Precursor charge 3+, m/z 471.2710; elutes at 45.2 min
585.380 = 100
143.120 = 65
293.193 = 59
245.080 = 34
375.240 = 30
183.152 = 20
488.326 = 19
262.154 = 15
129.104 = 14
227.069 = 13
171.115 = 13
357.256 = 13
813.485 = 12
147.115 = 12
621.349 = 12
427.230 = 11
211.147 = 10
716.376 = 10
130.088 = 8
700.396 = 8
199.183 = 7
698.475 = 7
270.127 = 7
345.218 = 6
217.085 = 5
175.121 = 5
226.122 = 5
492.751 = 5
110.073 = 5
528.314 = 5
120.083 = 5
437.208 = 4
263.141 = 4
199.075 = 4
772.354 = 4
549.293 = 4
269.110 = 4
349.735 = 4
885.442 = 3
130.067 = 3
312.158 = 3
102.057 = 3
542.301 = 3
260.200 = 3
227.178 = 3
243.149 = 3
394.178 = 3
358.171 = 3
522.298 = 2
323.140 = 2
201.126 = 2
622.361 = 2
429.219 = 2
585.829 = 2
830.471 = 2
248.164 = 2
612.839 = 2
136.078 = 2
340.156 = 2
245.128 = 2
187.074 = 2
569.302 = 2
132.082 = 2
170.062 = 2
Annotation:
y1 +K 147.12
y2 +I 260.20
y3 +P 357.26
y6 +DDL 700.40
y7 +I 813.49
y9++ +NK 528.31
y10++ +D 585.83
y11++ +A 621.35
b2 +GI 171.12
y1-H2O 129.10
y1-NH3 130.09
y11-NH3++ 612.84
a2 143.12
First choice: GIADNKIDDLPIK
Posterior probability: 99%
PTMs: none
Formula: C62H106N16O21
Precursor mass error: +13.7 ppm
Share of listed intensity explained: 27%
Bond coverage: 8 of 12
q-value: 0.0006
Taxon: Leuconostoc gasicomitatum

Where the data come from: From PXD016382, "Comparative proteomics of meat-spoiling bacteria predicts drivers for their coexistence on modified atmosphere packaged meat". Sample conditions: material: bacterial cells; medium: meat simulation medium; time: exponential growth phase. The proteins had been digested by trypsin. Spectra were acquired by HCD fragmentation; the instrument was Q Exactive HF-X.